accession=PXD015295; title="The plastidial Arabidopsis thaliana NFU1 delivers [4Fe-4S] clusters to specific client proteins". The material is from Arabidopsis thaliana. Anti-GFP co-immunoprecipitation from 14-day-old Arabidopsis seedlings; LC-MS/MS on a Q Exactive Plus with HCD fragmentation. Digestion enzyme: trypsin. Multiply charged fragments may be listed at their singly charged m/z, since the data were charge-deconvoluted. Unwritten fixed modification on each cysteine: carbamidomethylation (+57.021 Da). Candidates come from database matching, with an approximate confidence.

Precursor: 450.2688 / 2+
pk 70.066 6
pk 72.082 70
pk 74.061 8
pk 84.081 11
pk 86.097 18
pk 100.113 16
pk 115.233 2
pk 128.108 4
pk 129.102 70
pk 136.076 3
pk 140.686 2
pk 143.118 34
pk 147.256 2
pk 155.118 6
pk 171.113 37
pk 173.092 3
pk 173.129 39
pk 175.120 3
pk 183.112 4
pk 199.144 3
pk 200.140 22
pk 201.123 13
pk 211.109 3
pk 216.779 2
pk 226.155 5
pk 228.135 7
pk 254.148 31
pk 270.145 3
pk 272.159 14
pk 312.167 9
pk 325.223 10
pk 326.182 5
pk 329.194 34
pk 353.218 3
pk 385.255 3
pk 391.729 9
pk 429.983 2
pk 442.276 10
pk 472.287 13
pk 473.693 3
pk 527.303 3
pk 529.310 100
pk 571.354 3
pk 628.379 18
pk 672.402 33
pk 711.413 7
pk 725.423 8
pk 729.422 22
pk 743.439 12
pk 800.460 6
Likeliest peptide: GLTVSLGPR
Match probability: 0.75
Runners-up: anything else, 0.25
Fragment matches:
mz,ion
70.07,immonium P
72.08,immonium V
74.06,immonium T
86.10,immonium L/I
143.12,a2
171.11,b2
173.13,internal TV-CO
175.12,y1
183.11,internal TV-H2O
201.12,internal TV
254.15,b3-H2O
272.16,b3
312.17,y3-NH3
329.19,y3
353.22,b4-H2O
442.28,y4
529.31,y5
571.35,b6
628.38,b7
711.41,y7-H2O
725.42,b8
729.42,y7